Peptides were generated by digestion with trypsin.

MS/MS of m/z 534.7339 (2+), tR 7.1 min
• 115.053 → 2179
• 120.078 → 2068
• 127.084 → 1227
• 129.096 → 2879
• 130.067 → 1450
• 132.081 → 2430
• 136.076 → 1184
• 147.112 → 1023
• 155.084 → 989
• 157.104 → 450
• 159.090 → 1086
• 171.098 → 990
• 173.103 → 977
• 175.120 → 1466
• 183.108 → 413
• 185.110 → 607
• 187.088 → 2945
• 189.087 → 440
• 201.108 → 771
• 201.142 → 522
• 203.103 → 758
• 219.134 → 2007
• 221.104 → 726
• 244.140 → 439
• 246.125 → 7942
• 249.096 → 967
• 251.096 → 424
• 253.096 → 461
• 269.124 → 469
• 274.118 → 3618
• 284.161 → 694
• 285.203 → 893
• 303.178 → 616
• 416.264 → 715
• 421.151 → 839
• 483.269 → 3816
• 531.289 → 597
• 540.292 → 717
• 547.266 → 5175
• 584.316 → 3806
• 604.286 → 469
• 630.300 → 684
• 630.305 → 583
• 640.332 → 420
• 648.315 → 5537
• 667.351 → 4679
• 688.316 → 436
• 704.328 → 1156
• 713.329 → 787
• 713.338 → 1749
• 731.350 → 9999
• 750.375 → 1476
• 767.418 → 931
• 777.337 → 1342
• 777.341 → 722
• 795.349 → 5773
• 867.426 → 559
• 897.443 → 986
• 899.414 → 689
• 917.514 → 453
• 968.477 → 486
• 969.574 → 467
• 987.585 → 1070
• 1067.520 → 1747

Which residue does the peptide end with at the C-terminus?
Arginine (R)

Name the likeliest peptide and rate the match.
SWM(ox)TPM(ox)GAR
Probability correct: 99%

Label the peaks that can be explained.
175.120	y1 +R
303.178	y3 +GA
547.266	y5 +PM(ox)
648.315	y6 +T
795.349	y7 +M(ox)
274.118	b2 +SW
421.151	b3 +M(ox)
483.269	y5-CH4SO
584.316	y6-CH4SO
630.305	y6-H2O
731.350	y7-CH4SO
777.337	y7-H2O
246.125	a2
159.090	Imm-W

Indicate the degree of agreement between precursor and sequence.
The m/z should be 534.7337 in theory, so the error is +0.4 ppm.

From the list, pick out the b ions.
b2 and b3.

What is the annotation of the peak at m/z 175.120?
m/z 175.120 represents y1, namely the last residue (R), charge 1+.

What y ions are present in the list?
y1, y3, y5, y6 and y7.